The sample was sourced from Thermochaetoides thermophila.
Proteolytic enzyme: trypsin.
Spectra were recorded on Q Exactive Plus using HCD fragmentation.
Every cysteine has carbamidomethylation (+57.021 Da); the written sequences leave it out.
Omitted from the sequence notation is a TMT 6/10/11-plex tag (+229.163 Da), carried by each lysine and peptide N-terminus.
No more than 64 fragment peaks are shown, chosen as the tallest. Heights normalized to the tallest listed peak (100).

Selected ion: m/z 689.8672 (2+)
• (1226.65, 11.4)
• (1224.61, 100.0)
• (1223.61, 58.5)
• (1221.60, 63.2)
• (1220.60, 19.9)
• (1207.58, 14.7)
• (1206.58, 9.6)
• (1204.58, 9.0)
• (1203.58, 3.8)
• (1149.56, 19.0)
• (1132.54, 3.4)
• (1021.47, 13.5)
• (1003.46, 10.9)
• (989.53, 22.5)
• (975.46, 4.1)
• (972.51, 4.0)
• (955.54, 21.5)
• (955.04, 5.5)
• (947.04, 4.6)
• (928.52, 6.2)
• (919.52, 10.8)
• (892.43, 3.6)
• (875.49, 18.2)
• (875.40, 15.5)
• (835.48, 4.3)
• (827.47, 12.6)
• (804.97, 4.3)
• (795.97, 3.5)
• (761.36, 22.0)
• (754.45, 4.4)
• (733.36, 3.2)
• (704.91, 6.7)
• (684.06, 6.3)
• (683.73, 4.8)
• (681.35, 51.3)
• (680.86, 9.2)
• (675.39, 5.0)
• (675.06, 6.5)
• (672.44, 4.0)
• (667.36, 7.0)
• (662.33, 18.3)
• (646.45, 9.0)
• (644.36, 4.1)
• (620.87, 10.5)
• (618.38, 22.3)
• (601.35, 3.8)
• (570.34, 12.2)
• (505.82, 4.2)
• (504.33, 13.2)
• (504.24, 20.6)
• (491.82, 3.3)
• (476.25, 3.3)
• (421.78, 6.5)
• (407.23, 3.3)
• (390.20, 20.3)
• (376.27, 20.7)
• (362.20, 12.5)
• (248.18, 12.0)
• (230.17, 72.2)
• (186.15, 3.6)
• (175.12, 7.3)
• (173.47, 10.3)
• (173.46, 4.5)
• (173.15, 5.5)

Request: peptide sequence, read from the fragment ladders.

Charge 2+ and m/z 689.8672 put the neutral mass of the precursor at 1377.720 Da.

y-ion series, C-terminus onward, starting at 19.018 (water plus a proton):
y1 376.27: +357.25 = K(+229.16)
y2 504.33: +128.06 = Q
y3 618.38: +114.05 = N
y5 875.49: +257.11 = possibly A + W, or E + Q
y6 989.53: +114.04 = N
Last y ion to whole peptide (MH+): 389.20 = C(+57.02) with the terminal +229.16

From the N-terminus, the b series, with one proton (1.007) as its origin:
b1 390.20: +389.19 = C(+57.02) with the terminal +229.16
b2 504.24: +114.04 = N
b4 761.36: +257.12 = possibly A + W, or E + Q
b5 875.40: +114.04 = N
b6 1003.46: +128.06 = Q
Between the last b ion and the whole peptide (MH+ - H2O): 357.26 = K(+229.16)

From these steps alone: CN{257.12}NQK.

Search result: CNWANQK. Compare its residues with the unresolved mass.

257.12 = WA (calculated 257.116)
Peptide mass: 1377.723 Da (calculated).

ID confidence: 98%
Peak annotations:
* 230.17 = intact tag
* 362.20 = a1
* 376.27 = y1
* 390.20 = b1
* 476.25 = a2
* 504.24 = b2
* 504.33 = y2
* 601.35 = y3-17
* 618.38 = y3
* 662.33 = a3
* 680.86 = precursor-18^2
* 681.35 = precursor-17^2
* 733.36 = a4
* 761.36 = b4
* 875.40 = b5
* 875.49 = y5
* 972.51 = y6-17
* 975.46 = a6
* 989.53 = y6
* 1003.46 = b6